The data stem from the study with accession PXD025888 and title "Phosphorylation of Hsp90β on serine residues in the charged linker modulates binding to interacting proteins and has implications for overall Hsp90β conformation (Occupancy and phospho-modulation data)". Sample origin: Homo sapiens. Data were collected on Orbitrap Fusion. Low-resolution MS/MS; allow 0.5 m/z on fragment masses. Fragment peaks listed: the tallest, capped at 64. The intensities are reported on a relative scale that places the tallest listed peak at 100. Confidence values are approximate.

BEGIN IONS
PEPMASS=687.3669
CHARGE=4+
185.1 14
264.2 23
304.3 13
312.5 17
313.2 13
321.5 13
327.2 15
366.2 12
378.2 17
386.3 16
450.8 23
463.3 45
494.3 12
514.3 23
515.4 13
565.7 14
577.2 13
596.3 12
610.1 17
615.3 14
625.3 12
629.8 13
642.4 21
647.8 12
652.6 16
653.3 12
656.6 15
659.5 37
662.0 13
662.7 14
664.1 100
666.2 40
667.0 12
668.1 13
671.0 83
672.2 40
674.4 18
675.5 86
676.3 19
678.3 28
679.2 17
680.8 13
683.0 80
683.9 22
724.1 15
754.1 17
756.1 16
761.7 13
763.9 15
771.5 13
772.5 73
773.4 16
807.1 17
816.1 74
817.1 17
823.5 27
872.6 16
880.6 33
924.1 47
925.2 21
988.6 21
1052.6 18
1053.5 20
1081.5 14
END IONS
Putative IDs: {"R(+10)PNK(+8)QEESESPVER(+10)PLK(+8)ENPPNK(+8)": "almost certain"}
Chemical formula: C84[13C]30H188N22[15N]14O40
Calculated monoisotopic mass: 2745.4375 Da
Share of listed intensity explained: 42%
Bonds covered: 16 of 22
Protein match: SRSF protein kinase 1 (SRPK1, Q96SB4)
Organism: Homo sapiens
Observed mass: 2745.438 Da
Explained peaks:
366.2  y3
463.3  y4
577.2  y5
1052.6  y9
610.1  y10++
674.4  y11++
724.1  y12++
772.5  y13++
816.1  y14++
880.6  y15++
924.1  y16++
988.6  y17++
659.5  y17+++
264.2  b2
378.2  b3
514.3  b4
642.4  b5
771.5  b6
386.3  b6++
450.8  b7++
494.3  b8++
625.3  b5-NH3
683.0  prec-H2O++++